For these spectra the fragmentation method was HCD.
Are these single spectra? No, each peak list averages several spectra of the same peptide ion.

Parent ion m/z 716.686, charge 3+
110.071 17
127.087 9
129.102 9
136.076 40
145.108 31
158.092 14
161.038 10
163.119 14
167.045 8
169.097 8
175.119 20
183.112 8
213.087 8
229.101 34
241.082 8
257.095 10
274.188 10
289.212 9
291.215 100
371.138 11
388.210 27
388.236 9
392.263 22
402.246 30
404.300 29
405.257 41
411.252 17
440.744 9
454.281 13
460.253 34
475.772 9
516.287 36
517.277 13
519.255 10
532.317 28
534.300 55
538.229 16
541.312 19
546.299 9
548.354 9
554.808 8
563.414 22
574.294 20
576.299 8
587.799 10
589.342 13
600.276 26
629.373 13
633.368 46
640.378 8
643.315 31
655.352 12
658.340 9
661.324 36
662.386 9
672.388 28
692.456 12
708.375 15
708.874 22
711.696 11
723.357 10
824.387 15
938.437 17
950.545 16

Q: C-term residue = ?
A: Lysine (K).

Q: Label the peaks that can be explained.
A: 291.215 is y1; 405.257 is y2; 534.300 is y3; 633.368 is y4; 460.253 is b3; 574.294 is b4; 661.324 is b5; 824.387 is b6; 938.437 is b7; 274.188 is y1-NH3; 388.236 is y2-NH3; 516.287 is y3-H2O; 517.277 is y3-NH3; 643.315 is b5-H2O; 546.299 is a4; 136.076 is Y immonium; 145.108 is cleaved tag

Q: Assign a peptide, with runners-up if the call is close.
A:
  [iTRAQ4plex]-SLDNSYNVNSNYVENK[iTRAQ4plex] (confidence 0.99)

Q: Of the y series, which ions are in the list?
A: y1, y2, y3 and y4.

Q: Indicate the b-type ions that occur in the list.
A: b3, b4, b5, b6 and b7.

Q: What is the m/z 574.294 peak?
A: Ion b4 is the peak at m/z 574.294: the first 4 residues (SLDN), charge 1+.